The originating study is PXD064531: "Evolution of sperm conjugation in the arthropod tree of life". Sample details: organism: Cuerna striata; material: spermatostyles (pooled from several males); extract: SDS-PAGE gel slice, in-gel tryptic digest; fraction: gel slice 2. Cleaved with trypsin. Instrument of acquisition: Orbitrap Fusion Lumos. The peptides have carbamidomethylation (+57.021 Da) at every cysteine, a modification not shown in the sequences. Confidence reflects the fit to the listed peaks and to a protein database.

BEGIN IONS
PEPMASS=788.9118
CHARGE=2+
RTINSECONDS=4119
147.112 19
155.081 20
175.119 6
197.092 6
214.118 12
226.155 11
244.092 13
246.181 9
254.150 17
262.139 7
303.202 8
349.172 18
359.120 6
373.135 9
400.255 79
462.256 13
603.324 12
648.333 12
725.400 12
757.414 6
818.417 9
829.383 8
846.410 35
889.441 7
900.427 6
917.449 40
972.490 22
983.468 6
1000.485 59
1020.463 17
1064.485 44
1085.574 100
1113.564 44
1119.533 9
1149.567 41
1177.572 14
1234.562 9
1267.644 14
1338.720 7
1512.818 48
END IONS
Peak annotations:
* 147.112 = y1 +K
* 246.181 = y2 +V
* 303.202 = y3 +G
* 400.255 = y4 +P
* 603.324 = b5
* 846.410 = b8 +GGE
* 917.449 = b9 +A
* 1064.485 = b10 +M[Oxidation]
* 1177.572 = b11 +I
* 829.383 = b8-NH3
* 900.427 = b9-NH3
* 1000.485 = b10-CH4SO
* 1113.564 = b11-CH4SO
* 1267.644 = b13-CH4SO
* 818.417 = a8
* 1149.567 = a11
* 244.092 = EGG internal
* 254.150 = PGV internal
* 373.135 = EGGE internal
Sequences that fit:
* RFGLEGGEAM[Oxidation]IPGVK (prob. 0.99)
Formula: C69H113N19O21S
Calculated mass: 1575.8079 Da
Error: +0.7 ppm
Cleavages seen: 8 of 14
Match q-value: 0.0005
Probable second peptide in the scan: VNEDVNEEWLSDK (2+, m/z 788.86): b2 214.118, y2 262.139, y3 349.172, y4 462.256, y5 648.333, y8 1020.463, y9 1119.533, y10 1234.562